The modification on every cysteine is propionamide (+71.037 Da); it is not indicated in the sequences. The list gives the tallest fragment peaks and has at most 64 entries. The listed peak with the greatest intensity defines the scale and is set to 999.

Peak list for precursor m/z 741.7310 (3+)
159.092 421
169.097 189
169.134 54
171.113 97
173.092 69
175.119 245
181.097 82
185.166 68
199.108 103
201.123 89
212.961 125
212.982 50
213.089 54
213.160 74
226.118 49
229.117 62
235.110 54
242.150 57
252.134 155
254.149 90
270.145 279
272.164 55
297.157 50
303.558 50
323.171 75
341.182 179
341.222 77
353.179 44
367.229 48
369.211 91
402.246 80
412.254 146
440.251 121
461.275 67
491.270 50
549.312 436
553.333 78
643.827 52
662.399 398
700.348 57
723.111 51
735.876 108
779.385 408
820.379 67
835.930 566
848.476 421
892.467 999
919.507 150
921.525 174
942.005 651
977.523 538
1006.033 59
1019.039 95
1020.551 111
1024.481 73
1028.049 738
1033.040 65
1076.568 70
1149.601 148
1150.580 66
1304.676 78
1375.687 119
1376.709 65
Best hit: APTAVLLSALDETAWLFNLR plus a sodium ion in place of a proton (+21.982 Da), site not determined, 0.90
Source protein: Xaa-Pro aminopeptidase 2 (XPNPEP2, E1B735) | Residues: 232-251 | Species: Bos taurus | Neutral mass: 2222.171 Da
Labelled peaks:
| m/z | ion |
|---|---|
| 175.119 | y1 |
| 402.246 | y3 |
| 549.312 | y4 |
| 662.399 | y5 |
| 848.476 | y6 |
| 919.507 | y7 |
| 1020.551 | y8 |
| 1149.601 | y9 |
| 700.348 | y11++ |
| 735.876 | y12++ |
| 779.385 | y13++ |
| 835.930 | y14++ |
| 892.467 | y15++ |
| 942.005 | y16++ |
| 977.523 | y17++ |
| 1028.049 | y18++ |
| 1076.568 | y19++ |
| 169.097 | b2 |
| 270.145 | b3 |
| 341.182 | b4 |
| 440.251 | b5 |
| 553.333 | b6 |
| 1304.676 | b13 |
| 1375.687 | b14 |
| 1019.039 | y18-H2O++ |
| 252.134 | b3-H2O |
| 323.171 | b4-H2O |
| 242.150 | a3 |
| 412.254 | a5 |
| 171.113 | int AV |
| 173.092 | int TA |
| 181.097 | int PT-H2O |
| 185.166 | int VL-CO |
| 199.108 | int PT |
| 201.123 | int LS |
| 213.160 | int VL |
| 369.211 | int PTAV |
| 159.092 | W immonium |

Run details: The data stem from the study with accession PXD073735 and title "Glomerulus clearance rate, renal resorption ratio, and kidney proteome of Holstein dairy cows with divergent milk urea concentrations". The sample under study is from Bos taurus. Recorded for this sample: strain: German Holstein; material: kidney cortex and medulla; medium: total mixed ration, 15% crude protein. Protein cleavage by trypsin. Mass spectrometer: Q Exactive HF.